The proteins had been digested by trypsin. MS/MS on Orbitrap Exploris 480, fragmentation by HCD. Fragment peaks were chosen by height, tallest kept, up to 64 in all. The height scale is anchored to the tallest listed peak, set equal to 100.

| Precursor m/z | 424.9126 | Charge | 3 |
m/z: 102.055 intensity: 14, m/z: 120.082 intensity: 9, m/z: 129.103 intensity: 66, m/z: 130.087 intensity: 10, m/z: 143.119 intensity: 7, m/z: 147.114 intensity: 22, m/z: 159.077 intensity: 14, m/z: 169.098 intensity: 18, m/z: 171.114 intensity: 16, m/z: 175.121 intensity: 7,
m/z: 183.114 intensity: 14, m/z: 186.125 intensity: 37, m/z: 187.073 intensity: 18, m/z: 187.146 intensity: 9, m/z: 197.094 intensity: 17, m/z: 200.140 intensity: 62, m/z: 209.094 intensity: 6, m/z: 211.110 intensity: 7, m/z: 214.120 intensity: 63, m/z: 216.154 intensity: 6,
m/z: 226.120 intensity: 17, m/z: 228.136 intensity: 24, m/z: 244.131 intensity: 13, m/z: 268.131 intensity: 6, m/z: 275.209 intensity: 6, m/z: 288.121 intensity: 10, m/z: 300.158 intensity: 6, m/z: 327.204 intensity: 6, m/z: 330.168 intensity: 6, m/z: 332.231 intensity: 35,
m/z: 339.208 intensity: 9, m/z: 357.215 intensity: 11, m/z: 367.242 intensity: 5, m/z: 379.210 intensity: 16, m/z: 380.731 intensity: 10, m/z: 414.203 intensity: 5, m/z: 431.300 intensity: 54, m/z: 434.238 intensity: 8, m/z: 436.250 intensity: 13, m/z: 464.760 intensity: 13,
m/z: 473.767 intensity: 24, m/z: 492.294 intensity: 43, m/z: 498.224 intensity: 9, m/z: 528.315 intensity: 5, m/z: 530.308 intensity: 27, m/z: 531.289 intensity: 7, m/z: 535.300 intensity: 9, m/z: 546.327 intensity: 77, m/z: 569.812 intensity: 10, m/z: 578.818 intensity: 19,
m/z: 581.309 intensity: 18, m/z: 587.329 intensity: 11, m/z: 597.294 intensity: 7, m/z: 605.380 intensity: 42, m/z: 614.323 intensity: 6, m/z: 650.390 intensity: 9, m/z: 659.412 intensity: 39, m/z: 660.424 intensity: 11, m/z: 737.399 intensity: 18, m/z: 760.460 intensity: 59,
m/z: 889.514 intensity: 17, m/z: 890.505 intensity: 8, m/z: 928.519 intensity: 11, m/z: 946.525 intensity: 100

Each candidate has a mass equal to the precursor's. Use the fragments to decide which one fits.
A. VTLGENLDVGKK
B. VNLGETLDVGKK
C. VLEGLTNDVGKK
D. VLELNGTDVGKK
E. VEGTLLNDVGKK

B, VNLGETLDVGKK. The matched b and y ions number 9 for A, 16 for B, 7 for C, 7 for D and 7 for E.

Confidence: 0.99
Marked peaks:
147.114: y1
275.209: y2
332.231: y3
431.300: y4
216.154: y4++
546.327: y5
659.412: y6
760.460: y7
380.731: y7++
946.525: y9
473.767: y9++
530.308: y10++
587.329: y11++
214.120: b2
327.204: b3
614.323: b6
129.103: y1-H2O
130.087: y1-NH3
528.315: y5-H2O
436.250: y8-H2O++
928.519: y9-H2O
464.760: y9-H2O++
578.818: y11-NH3++
197.094: b2-NH3
597.294: b6-NH3
186.125: a2
143.119: int(LG-CO)
159.077: int(GE-CO)
171.114: int(LG)
187.073: int(GE)
200.140: int(NL-CO)
228.136: int(NL)
288.121: int(GET)
300.158: int(LGE)
330.168: int(TLD)
414.203: int(NLGE)
102.055: E immonium